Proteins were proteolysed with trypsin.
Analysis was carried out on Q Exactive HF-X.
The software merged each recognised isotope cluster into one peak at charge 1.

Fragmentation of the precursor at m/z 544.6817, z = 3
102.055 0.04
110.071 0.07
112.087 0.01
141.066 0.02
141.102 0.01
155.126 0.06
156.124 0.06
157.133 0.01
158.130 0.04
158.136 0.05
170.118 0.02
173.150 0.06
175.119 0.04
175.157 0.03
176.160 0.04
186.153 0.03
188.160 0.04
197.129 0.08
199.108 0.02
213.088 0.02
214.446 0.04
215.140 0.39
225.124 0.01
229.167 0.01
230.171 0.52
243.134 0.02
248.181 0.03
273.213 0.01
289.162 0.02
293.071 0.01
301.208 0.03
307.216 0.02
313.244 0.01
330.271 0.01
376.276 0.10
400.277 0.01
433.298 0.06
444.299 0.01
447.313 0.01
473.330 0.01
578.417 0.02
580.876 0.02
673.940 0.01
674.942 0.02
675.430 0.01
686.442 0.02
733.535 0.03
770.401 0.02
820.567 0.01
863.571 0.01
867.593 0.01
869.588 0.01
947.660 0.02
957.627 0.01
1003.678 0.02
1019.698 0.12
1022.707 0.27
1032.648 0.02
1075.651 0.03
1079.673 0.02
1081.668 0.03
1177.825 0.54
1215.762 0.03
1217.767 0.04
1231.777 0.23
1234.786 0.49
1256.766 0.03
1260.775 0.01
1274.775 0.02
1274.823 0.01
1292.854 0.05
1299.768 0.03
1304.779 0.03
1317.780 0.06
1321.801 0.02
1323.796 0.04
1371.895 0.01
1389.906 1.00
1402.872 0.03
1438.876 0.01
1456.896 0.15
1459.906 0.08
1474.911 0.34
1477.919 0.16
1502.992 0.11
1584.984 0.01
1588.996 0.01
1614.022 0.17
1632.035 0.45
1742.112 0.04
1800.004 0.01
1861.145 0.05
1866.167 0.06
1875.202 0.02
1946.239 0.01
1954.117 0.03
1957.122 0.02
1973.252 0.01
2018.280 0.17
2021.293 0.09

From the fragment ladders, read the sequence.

The precursor ion at m/z 544.6817 carries charge 3+, so its neutral mass is 1631.023 Da.

From the C-terminus, the y series, with water plus one proton (19.018) as its origin:
y1 376.276: +357.258 = K(+229.16)
y2 733.535: +357.259 = K(+229.16)
y4 1177.825: +444.290 = a gap, perhaps K(+229.16) + S
y5 1292.854: +115.029 = D
y6 1389.906: +97.052 = P
y7 1502.992: +113.086 = L/I
The whole peptide (MH+) lies 129.04 above the last y ion, matching E

With a proton (1.007) as the starting point, the b ladder from the N-terminus reads:
b2 243.134: +242.127 = a gap, perhaps E + L/I
b? 1256.766: +1013.632 = residues left unassigned
Last b ion to whole peptide (MH+, less water): 357.25 = K(+229.16)

That gives ELPD<gap 444.290>K(+229.16)K(+229.16); these steps do not settle the rest. L is written for L/I.

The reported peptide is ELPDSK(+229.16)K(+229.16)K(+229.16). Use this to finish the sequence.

444.290: SK(+229.16), 444.290 by calculation
Calculated mass 1631.023 Da; observed 1631.023 Da.

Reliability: 98%
Annotated peaks: 102.055: a1, 215.140: a2, 225.124: b2-18, 230.171: cleaved tag, 243.134: b2, 376.276: y1, 733.535: y2, 1177.825: y4, 1256.766: b7, 1292.854: y5, 1371.895: y6-18, 1389.906: y6, 1502.992: y7, 1632.035: parent